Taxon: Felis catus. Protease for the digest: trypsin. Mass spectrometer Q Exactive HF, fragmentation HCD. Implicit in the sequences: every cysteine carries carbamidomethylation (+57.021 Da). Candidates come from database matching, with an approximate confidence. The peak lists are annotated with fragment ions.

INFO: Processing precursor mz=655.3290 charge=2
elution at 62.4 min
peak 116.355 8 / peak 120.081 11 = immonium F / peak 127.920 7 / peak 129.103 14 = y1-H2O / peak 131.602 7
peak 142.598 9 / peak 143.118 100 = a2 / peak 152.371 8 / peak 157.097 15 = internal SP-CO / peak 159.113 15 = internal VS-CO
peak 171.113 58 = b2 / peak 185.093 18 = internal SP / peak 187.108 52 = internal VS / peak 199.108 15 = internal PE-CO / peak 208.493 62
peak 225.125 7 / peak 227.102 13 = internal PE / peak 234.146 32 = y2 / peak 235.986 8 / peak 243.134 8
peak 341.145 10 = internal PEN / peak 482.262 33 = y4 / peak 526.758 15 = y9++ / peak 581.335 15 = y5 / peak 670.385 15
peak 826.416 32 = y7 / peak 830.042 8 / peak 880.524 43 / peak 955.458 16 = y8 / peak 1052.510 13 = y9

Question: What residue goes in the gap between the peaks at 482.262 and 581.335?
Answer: The two peaks differ by 99.073; this matches valine (V), residue mass 99.068.

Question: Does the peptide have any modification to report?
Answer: Modifications to report: none.

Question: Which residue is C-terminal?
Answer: It is lysine (K).

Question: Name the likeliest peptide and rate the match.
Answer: AVSPENMVTFSK
Confidence: almost certain, 99%

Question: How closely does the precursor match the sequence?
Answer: Theory gives m/z 655.3265; the error is then +3.9 ppm.

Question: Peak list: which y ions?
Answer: y2, y4, y5, y7, y8 and y9.

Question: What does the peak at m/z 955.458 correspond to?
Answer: The ion y8 gives the peak at m/z 955.458; it corresponds to the last 8 residues (ENMVTFSK), charge 1+.

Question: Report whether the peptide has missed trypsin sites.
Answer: There are none.